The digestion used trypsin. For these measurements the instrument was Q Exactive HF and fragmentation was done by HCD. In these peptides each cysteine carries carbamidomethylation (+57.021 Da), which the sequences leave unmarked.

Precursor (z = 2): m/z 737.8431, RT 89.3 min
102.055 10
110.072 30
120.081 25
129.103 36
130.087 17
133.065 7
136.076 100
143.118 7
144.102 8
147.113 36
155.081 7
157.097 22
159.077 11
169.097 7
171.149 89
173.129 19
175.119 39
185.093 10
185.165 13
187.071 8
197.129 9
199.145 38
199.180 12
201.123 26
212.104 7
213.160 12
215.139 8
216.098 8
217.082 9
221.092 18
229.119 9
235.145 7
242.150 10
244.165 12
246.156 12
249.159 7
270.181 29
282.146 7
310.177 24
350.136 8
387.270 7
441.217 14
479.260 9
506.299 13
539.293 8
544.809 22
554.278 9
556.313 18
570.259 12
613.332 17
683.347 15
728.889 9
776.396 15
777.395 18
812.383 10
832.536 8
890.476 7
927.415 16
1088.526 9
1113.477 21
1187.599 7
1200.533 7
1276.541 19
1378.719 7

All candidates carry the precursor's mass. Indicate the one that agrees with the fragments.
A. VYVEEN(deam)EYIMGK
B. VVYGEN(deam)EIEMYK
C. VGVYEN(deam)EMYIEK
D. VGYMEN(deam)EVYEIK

Option: B; peptide: VVYGEN(deam)EIEMYK. b and y ion matches: 2 for A, 10 for B, 5 for C and 2 for D.

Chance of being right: 99%
What each peak is: 102.055 -> Imm-E, 129.103 -> y1-H2O, 130.087 -> y1-NH3, 136.076 -> Imm-Y, 147.113 -> y1, 171.149 -> a2, 199.145 -> b2, 310.177 -> y2, 350.136 -> int YGE, 441.217 -> y3, 570.259 -> y4, 683.347 -> y5, 812.383 -> y6, 927.415 -> y7, 1113.477 -> y9, 1276.541 -> y10